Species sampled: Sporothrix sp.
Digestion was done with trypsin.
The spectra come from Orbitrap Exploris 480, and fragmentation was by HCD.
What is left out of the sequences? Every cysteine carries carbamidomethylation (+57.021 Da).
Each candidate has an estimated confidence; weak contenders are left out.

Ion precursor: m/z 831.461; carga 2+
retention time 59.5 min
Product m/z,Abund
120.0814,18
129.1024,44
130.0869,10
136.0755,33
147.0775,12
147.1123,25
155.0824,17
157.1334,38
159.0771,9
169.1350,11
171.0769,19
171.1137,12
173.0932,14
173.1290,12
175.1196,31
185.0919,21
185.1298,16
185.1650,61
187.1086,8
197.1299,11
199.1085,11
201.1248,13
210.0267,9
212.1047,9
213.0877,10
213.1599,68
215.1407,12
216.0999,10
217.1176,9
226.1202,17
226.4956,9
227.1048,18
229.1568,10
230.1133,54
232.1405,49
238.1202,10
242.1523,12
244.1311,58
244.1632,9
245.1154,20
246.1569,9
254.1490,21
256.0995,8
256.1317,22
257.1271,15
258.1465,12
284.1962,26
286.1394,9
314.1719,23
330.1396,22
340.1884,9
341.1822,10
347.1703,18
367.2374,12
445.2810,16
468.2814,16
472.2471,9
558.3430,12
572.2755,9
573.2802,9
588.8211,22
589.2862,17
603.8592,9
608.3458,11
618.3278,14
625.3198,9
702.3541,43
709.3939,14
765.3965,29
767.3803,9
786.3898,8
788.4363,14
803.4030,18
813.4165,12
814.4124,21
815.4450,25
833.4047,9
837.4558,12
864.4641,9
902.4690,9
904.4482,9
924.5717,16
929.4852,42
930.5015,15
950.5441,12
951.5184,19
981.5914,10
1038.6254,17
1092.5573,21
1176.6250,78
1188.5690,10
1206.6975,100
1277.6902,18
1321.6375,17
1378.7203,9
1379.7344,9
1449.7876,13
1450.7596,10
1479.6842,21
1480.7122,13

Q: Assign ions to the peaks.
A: y1-H2O at 129.1024 | y1-NH3 at 130.0869 | immonium Y at 136.0755 | y1 at 147.1123 | a2 at 185.1650 | b2 at 213.1599 | y2-NH3 at 258.1465 | b3 at 284.1962 | internal PEL at 340.1884 | b4-H2O at 367.2374 | y4 at 445.2810 | b5-H2O at 468.2814 | internal ELQT at 472.2471 | y10^2 at 588.8211 | y5 at 608.3458 | y6 at 709.3939 | y7 at 837.4558 | y8 at 950.5441 | y10 at 1176.6250 | y11 at 1277.6902 | y12 at 1378.7203 | y12 M+1 at 1379.7344 | y13 at 1449.7876

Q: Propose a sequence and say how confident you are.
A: LVATTPELQTYAVQK (very strong)

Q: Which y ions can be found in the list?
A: y1, y4, y5, y6, y7, y8, y10, y11, y12 and y13.

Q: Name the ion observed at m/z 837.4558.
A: At m/z 837.4558: y7, corresponding to the last 7 residues (QTYAVQK), charge 1+.

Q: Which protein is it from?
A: AP-1 complex subunit gamma (APL4, A0ABP0AYL7, Sporothrix eucalyptigena), residues 453 to 467; it is shared, with other genes numbering 1.